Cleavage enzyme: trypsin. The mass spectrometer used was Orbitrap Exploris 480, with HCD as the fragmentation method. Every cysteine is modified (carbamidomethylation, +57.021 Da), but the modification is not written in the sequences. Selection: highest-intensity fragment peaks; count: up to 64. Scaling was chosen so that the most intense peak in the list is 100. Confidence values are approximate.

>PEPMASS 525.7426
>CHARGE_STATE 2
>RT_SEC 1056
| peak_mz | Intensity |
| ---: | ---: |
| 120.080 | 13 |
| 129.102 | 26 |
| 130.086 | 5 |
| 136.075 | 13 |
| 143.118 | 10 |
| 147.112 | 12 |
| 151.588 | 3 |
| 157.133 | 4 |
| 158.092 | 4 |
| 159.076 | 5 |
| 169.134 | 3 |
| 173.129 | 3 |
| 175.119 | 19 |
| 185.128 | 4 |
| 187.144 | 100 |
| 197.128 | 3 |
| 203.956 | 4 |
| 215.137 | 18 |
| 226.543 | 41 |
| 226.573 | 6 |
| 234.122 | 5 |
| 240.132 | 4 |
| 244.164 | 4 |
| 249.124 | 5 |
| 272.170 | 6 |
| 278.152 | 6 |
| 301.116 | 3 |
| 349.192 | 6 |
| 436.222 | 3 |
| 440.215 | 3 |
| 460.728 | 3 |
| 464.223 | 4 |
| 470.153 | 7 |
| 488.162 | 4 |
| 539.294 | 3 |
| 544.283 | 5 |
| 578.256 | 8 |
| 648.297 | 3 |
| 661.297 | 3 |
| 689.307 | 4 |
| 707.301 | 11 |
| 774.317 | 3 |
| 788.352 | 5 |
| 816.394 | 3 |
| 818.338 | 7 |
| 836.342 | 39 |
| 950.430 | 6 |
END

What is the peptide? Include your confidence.
TLEENDAMK (prob. 0.99)

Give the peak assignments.
129.102 = y1-H2O | 130.086 = y1-NH3 | 147.112 = y1 | 187.144 = a2 | 197.128 = b2-H2O | 215.137 = b2 | 278.152 = y2 | 349.192 = y3 | 464.223 = y4 | 488.162 = internal-EEND | 578.256 = y5 | 707.301 = y6 | 818.338 = y7-H2O | 836.342 = y7

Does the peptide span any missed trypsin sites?
There are none.

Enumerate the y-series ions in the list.
y1, y2, y3, y4, y5, y6 and y7.